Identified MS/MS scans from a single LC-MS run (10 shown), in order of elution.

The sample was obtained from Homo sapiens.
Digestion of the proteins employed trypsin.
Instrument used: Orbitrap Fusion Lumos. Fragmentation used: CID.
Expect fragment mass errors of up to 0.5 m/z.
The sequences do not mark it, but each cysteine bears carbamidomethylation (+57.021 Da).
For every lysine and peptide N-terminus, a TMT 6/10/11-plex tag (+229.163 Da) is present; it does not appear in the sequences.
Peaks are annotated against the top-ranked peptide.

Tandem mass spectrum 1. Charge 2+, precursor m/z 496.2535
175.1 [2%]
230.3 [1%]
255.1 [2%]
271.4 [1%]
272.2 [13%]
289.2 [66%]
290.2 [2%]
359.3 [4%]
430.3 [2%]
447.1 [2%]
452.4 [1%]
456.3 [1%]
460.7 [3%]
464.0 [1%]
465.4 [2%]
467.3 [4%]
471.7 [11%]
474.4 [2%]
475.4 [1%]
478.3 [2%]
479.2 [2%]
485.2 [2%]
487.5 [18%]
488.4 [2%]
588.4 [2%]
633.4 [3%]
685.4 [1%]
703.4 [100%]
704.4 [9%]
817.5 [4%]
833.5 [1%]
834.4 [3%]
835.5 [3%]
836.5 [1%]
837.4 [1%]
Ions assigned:
- b5, 703.4
- y2, 289.2
- prec-H2O++, 487.5
- y2-NH3, 272.2
- b5 iso1, 704.4
- b1, 359.3
- b6, 817.5
- y6, 633.4
- y1, 175.1
- b4, 588.4
Suggested sequence: EAGTDNR [99%]
PTMs: only the fixed ones
Chemical formula: C36[13C]4H67N12[15N]O16
Theoretical neutral mass: 990.4933 Da
Mass error: -0.9 ppm
Protein: tRNA (adenine(58)-N(1))-methyltransferase non-catalytic subunit TRM6 (TRMT6, Q9UJA5)
Species: Homo sapiens
Observed mass: 990.492 Da

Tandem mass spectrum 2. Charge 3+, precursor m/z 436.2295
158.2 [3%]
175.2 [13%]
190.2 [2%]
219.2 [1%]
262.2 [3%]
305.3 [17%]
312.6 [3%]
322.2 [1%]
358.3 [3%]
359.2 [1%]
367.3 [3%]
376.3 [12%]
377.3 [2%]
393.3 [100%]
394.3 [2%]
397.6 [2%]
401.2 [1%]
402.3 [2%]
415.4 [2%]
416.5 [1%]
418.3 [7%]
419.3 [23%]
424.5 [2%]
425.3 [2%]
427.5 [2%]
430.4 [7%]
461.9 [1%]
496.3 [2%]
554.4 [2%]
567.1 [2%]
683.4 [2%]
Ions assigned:
- y1, 175.2
- prec-H2O+++, 430.4
- y1-NH3, 158.2
- b1, 367.3
- y5, 683.4
- y4, 554.4
Suggested sequence: HEQEELHR [90%]
PTMs: only the fixed ones
Chemical formula: C52[13C]4H88N17[15N]O18
Theoretical neutral mass: 1305.6629 Da
Mass error: +2.9 ppm
Protein: Endoribonuclease Dicer (DICER1, Q9UPY3)
Species: Homo sapiens
Observed mass: 1305.667 Da

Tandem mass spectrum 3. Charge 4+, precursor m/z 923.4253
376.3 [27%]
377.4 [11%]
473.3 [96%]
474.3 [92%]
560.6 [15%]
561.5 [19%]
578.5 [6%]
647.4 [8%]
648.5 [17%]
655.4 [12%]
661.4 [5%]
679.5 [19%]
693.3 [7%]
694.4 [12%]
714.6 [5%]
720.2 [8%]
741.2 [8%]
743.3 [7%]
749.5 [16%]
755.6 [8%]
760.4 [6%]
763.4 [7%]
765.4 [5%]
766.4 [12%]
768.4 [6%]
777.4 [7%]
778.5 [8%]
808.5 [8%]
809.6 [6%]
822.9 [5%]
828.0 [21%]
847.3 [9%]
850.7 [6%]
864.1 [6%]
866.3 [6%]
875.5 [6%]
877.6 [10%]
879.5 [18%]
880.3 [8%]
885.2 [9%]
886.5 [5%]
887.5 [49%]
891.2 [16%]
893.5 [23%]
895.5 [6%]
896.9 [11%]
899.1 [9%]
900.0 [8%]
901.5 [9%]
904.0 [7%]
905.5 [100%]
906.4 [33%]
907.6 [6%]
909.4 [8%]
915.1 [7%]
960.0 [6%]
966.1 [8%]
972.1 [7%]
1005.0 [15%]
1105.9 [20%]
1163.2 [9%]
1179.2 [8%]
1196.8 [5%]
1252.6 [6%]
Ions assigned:
- b15++, 905.5
- y1, 376.3
- y4, 679.5
- y3-NH3, 561.5
- b4, 648.5
- b6 or y15++, 877.6
- y5, 778.5
- b5, 763.4
- y3, 578.5
- b9, 1252.6
- y4-H2O, 661.4
Suggested sequence: TTSEDNEVFGEADANQNNGTSSQDTAVTDSK [90%]
PTMs: only the fixed ones
Chemical formula: C143[13C]8H238N40[15N]2O65
Theoretical neutral mass: 3689.6818 Da
Mass error: -2.6 ppm
Protein: Myelin basic protein (MBP, P02686)
Species: Homo sapiens
Observed mass: 3689.672 Da

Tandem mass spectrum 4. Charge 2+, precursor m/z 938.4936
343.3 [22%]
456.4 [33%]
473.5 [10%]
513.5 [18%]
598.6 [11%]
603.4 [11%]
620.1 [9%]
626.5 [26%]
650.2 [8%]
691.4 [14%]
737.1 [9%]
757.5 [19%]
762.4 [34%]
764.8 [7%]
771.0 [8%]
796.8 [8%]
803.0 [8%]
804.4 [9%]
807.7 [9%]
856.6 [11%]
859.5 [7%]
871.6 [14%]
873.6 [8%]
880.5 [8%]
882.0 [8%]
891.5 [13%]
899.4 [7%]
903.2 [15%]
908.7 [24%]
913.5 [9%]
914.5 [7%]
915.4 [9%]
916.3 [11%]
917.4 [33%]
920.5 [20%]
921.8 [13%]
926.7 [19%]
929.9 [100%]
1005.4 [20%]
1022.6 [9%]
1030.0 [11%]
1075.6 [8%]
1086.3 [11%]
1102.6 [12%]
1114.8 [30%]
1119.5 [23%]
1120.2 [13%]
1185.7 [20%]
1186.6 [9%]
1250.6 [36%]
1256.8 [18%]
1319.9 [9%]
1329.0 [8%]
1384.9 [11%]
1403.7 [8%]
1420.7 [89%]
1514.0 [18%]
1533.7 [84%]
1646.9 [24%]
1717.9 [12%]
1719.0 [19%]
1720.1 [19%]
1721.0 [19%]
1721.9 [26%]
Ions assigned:
- prec-H2O++, 929.9
- y13, 1420.7
- y14, 1533.7
- y11, 1250.6
- y7, 762.4
- b2, 456.4
- b8, 1114.8
- b4, 626.5
- y10, 1119.5
- b1, 343.3
- b9, 1185.7
- y9, 1005.4
- b5, 757.5
- b3, 513.5
- b12, 1514.0
- b10, 1256.8
- b6, 871.6
- y6, 691.4
- y8, 891.5
- y10-NH3, 1102.6
- b11, 1384.9
- a4, 598.6
- b9 iso1, 1186.6
- y13-NH3, 1403.7
- y8-H2O, 873.6
Suggested sequence: LIGLMNNEAAQESTR [99%]
PTMs: only the fixed ones
Chemical formula: C75[13C]4H135N22[15N]O27S
Theoretical neutral mass: 1874.9723 Da
Mass error: +0.2 ppm
Protein: Serine/threonine-protein kinase VRK2 (VRK2, Q86Y07)
Species: Homo sapiens
Observed mass: 1874.973 Da

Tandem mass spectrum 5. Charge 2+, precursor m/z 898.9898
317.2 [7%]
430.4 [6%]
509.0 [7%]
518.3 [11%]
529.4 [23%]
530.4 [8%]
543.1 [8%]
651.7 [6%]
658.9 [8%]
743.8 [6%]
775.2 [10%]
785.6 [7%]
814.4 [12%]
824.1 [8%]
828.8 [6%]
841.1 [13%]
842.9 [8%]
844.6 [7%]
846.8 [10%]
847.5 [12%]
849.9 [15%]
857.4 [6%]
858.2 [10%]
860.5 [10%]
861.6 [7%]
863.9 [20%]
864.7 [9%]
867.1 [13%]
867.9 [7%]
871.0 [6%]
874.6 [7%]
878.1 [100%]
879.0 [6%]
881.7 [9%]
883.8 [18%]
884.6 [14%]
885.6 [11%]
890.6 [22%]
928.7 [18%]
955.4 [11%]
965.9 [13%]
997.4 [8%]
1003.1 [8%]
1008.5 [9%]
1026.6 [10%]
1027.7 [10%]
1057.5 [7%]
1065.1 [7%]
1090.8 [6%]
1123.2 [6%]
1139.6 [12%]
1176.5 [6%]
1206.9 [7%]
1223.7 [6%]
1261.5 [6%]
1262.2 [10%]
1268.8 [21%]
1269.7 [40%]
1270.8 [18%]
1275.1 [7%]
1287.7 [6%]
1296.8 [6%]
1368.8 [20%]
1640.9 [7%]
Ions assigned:
- y5, 529.4
- b9, 1268.8
- b8, 1139.6
- b7, 1026.6
- b7-H2O, 1008.5
- y5 iso1, 530.4
- b1, 317.2
- b2, 430.4
- y11, 1296.8
Suggested sequence: SLAQFSYLEPGSIR [99%]
PTMs: only the fixed ones
Chemical formula: C79[13C]4H130N19[15N]O24
Theoretical neutral mass: 1795.9671 Da
Mass error: -1.2 ppm
Protein: DNA polymerase epsilon catalytic subunit A (POLE, Q07864)
Species: Homo sapiens
Observed mass: 1795.965 Da

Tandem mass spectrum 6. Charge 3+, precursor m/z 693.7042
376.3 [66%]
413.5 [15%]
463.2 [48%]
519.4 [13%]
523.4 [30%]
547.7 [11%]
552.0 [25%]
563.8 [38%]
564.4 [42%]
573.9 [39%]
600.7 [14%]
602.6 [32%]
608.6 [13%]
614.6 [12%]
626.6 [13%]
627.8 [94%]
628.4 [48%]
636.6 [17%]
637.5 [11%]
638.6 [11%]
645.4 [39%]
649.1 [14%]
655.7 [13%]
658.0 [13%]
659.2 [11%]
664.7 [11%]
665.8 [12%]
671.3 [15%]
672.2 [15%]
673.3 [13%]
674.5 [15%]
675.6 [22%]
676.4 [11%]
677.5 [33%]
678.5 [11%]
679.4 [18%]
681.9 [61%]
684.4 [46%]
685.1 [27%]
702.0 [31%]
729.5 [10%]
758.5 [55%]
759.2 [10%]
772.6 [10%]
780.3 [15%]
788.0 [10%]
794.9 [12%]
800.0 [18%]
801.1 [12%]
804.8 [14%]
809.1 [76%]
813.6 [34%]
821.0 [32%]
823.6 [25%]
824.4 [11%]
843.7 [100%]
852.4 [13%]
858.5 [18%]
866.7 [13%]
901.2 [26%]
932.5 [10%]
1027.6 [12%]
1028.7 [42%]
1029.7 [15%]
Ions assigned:
- b12-H2O++, 843.7
- b11++, 809.1
- y1, 376.3
- b10++, 758.5
- y2, 463.2
- y3, 564.4
- b8++, 645.4
- b7++, 563.8
- y4, 677.5
- b9++, 702.0
- b12++, 852.4
- y4 iso1, 678.5
Suggested sequence: MENFNNFYILTSK [90%]
PTMs: only the fixed ones
Chemical formula: C90[13C]8H149N19[15N]2O26S
Theoretical neutral mass: 2078.0912 Da
Mass error: -0.2 ppm
Protein: Serine/threonine-protein kinase 17B (STK17B, O94768)
Species: Homo sapiens
Observed mass: 2078.091 Da

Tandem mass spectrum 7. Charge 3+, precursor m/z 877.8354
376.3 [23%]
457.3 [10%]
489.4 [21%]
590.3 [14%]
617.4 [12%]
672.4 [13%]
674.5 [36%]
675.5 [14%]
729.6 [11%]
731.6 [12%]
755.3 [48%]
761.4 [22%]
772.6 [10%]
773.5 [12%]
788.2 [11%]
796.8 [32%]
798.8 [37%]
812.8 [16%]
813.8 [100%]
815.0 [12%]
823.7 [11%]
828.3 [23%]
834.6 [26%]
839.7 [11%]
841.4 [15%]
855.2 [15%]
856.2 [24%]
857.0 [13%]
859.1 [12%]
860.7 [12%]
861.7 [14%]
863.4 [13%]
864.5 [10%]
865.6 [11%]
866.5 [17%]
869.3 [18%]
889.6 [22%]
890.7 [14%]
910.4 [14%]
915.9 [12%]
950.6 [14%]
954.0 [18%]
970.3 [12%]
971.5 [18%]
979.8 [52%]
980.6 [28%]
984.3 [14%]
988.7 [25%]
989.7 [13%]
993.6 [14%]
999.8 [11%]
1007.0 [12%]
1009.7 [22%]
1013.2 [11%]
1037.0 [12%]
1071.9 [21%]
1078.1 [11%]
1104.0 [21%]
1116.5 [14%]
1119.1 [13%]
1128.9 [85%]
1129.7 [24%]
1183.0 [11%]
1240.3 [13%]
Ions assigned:
- b13-H2O++, 813.8
- b19++, 1128.9
- b16++, 979.8
- y4, 674.5
- y7, 988.7
- y1, 376.3
- y5, 761.4
- y6, 889.6
- y2, 489.4
- b8, 993.6
- y6 iso1, 890.7
- y4 iso1, 675.5
- y7 iso1, 989.7
- y3, 617.4
- b11++, 729.6
- b2, 457.3
Suggested sequence: QVPGGLVLWYDSVVQSGQLK [90%]
PTMs: only the fixed ones
Chemical formula: C116[13C]8H197N27[15N]2O33
Theoretical neutral mass: 2630.4838 Da
Mass error: +0.2 ppm
Protein: Cytosolic endo-beta-N-acetylglucosaminidase (ENGASE, Q8NFI3)
Species: Homo sapiens
Observed mass: 2630.484 Da

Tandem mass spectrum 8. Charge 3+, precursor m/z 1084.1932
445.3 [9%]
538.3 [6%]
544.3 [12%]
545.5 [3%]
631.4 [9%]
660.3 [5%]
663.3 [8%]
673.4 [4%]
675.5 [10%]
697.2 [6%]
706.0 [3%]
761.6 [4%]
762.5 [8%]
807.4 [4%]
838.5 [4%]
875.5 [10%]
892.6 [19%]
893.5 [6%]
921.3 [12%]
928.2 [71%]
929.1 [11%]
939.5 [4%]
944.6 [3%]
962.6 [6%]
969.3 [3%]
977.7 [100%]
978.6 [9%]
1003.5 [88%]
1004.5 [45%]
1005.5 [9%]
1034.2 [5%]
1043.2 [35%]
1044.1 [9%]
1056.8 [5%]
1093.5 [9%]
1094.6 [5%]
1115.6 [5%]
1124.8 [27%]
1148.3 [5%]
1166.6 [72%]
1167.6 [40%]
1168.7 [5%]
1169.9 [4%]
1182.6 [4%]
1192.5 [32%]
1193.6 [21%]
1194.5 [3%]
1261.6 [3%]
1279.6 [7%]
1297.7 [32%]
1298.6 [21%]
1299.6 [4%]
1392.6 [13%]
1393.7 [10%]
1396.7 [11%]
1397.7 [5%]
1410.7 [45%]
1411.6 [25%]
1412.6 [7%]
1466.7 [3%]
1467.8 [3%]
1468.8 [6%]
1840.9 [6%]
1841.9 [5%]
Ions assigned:
- b16++, 977.7
- y8, 1003.5
- y9, 1166.6
- b15++, 928.2
- b11, 1410.7
- y8 iso1, 1004.5
- y9 iso1, 1167.6
- b17++, 1043.2
- b9, 1192.5
- y10, 1297.7
- b18++, 1124.8
- b11 iso1, 1411.6
- y10 iso1, 1298.6
- b9 iso1, 1193.6
- b14++, 892.6
- b11-H2O, 1392.6
- y15++, 921.3
- b3, 544.3
- y11, 1396.7
- b6, 875.5
- b8, 1093.5
- a2, 445.3
- y15, 1840.9
- b7, 962.6
- b17-H2O++, 1034.2
- y11 iso1, 1397.7
- y15 iso1, 1841.9
- b18-H2O++, 1115.6
- b8 iso1, 1094.6
- y5, 660.3
- y6, 807.4
- b4, 673.4
- b10-H2O, 1261.6
- y12, 1467.8
- b3 iso1, 545.5
Suggested sequence: NEAETTSMVSMPLYAVMYPVFNELER [99%]
PTMs: only the fixed ones
Chemical formula: C141[13C]4H225N32[15N]O45S3
Theoretical neutral mass: 3249.5599 Da
Mass error: -0.7 ppm
Protein: Programmed cell death protein 10 (PDCD10, Q9BUL8)
Species: Homo sapiens
Observed mass: 3249.558 Da

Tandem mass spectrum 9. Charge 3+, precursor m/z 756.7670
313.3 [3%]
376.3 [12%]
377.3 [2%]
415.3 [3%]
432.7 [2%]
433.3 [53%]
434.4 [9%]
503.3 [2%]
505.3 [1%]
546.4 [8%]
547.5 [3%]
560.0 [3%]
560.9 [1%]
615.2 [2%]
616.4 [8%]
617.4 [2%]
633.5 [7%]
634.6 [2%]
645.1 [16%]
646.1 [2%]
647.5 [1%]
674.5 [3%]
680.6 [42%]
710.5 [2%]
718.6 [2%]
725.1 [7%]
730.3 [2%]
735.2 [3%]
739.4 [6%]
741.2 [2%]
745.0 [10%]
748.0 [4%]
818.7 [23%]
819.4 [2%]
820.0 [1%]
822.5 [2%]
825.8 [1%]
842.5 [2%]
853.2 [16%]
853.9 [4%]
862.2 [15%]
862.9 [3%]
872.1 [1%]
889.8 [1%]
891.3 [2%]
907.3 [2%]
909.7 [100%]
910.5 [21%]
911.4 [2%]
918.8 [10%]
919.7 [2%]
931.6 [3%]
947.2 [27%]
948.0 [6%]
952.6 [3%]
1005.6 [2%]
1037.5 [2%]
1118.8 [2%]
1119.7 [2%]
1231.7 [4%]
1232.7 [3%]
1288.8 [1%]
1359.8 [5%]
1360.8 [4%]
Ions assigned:
- b14-H2O++ or y6, 909.7
- y2, 433.3
- b10++, 680.6
- b15++, 947.2
- b12++, 818.7
- b13-H2O++, 853.2
- b9++, 645.1
- b13++, 862.2
- y1, 376.3
- b14++, 918.8
- b11-H2O++, 745.0
- y2 iso1, 434.4
- b8++ or y4-NH3, 616.4
- y3, 546.4
- y4, 633.5
- b10, 1359.8
- b8, 1231.7
- b10 iso1, 1360.8
- y2-H2O, 415.3
- b8 iso1, 1232.7
- y3 iso1, 547.5
- y4 iso1, 634.6
- y1 iso1, 377.3
- b7, 1118.8
- b6, 1005.6
Suggested sequence: ELQLEYLLGAFESLGK [99%]
PTMs: only the fixed ones
Chemical formula: C100[13C]8H172N20[15N]2O30
Theoretical neutral mass: 2267.2819 Da
Mass error: -1.2 ppm
Protein: Proteasome adapter and scaffold protein ECM29 (ECPAS, Q5VYK3)
Species: Homo sapiens
Observed mass: 2267.279 Da

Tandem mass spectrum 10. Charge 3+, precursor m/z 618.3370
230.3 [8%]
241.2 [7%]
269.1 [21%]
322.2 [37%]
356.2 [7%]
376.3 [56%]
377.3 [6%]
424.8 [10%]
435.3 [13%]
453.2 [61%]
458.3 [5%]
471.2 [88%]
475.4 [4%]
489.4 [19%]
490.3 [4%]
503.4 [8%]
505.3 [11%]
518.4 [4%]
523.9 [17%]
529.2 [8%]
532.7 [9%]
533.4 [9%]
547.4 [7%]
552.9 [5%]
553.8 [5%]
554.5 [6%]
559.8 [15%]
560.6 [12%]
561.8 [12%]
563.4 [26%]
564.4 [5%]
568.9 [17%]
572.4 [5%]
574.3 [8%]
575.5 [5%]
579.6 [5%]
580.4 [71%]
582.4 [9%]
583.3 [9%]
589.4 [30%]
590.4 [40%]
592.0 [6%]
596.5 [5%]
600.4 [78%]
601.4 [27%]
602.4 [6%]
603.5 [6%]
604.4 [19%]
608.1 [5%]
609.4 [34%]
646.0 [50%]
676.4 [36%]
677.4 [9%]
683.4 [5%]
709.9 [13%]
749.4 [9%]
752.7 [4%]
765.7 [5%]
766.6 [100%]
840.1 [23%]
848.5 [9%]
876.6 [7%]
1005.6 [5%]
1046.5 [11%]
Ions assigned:
- b12++, 766.6
- b9-H2O++, 580.4
- b10++, 646.0
- y2, 322.2
- y5, 676.4
- b9++, 589.4
- y4, 563.4
- b13++, 840.1
- b7++, 489.4
- b8-H2O++, 523.9
- b11++, 709.9
- y3, 435.3
- b8-H2O, 1046.5
- y5 iso1, 677.4
- b5, 749.4
- b6, 848.5
- b8++, 532.7
- a4, 574.3
- y8++, 503.4
- y7, 876.6
- y8, 1005.6
- y9++, 552.9
- y4 iso1, 564.4
Suggested sequence: GEADFVESLLQLFR [90%]
PTMs: only the fixed ones
Chemical formula: C82[13C]4H134N19[15N]O25
Theoretical neutral mass: 1851.9934 Da
Mass error: -2.3 ppm
Protein: Dedicator of cytokinesis protein 1 (DOCK1, Q14185)
Species: Homo sapiens
Observed mass: 1851.989 Da